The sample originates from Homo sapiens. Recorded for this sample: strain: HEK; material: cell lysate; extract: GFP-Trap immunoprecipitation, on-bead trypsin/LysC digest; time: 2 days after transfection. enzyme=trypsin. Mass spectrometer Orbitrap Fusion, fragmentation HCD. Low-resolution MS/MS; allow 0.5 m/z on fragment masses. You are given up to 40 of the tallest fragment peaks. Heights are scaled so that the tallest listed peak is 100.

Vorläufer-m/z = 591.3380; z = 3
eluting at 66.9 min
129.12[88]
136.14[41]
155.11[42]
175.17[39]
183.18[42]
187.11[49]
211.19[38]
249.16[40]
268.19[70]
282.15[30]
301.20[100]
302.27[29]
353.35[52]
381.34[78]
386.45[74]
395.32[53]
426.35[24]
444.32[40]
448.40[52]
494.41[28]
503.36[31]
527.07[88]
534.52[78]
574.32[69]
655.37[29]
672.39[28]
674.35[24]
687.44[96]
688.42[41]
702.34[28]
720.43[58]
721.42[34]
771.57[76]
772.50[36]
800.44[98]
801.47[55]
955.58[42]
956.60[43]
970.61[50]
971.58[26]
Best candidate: LYKDSLPPSPLLFPGK
Assignment confidence: 90%
Calculated monoisotopic mass: 1770.9920 Da; Mass error: +0.1 ppm; Explained intensity: 38%; Bond coverage: 6 of 15; From protein: NHL repeat-containing protein 2 (NHLRC2, Q8NBF2); Observed mass: 1770.992 Da
Peak annotations:
y1-H2O 129.12
imm(Y) 136.14
a2 249.16
y3 301.20
y7++ 386.45
y4 448.40
y10++ 527.07
y6 674.35
b6-H2O 702.34
b6 720.43
b6 M+1 721.42
y7 771.57
y7 M+1 772.50
y9 955.58